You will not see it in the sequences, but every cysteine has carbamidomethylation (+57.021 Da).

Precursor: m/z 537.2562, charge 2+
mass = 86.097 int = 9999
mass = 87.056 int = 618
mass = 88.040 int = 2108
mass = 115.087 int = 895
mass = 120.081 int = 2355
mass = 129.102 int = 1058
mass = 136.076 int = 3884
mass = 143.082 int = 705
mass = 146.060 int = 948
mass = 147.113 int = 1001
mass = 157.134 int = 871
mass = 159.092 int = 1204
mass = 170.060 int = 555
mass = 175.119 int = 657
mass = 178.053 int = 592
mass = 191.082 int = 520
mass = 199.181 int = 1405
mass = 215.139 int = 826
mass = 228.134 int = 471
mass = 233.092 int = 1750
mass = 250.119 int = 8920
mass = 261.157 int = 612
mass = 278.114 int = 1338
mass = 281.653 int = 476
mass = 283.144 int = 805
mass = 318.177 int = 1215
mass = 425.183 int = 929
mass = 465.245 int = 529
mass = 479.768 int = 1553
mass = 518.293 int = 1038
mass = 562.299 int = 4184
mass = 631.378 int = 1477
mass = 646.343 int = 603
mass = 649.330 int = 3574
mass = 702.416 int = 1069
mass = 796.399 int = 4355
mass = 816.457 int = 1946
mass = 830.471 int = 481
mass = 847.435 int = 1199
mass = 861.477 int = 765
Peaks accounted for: 250.119 a2, 796.399 y7, 562.299 y5, 136.076 Y immonium, 649.330 y6, 120.081 F immonium, 278.114 b2, 318.177 y3, 129.102 y1-H2O, 147.113 y1, 425.183 b3, 87.056 a1, 261.157 y2, 465.245 y4, 281.653 y5++
Peptide matches:
1. NYFSPFGNK | 0.99
Chemical formula: C51H68N12O14
Mass error: +0.0 ppm
Share of listed intensity explained: 50%
Bonds covered: 7 of 8
Protein's organism: Synechocystis sp.
Residues the ladder does not order: N1-Y2
Probably mixed in: AAINALETLR (2+, m/z 536.31): 143.082 b2, 175.119 y1, 518.293 y4, 631.378 y5, 702.416 y6, 816.457 y7

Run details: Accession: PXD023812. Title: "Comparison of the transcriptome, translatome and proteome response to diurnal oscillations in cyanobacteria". Sample organism: Synechocystis sp. PCC 6803 substr. GT-I. Sample details: strain: PCC 6803 substrain GT-I; material: cells; medium: BG-11; setting: turbidostat photobioreactor, artificial day-night light regime, 7% CO2. Cleaved with trypsin. These are HCD spectra acquired on Q Exactive HF.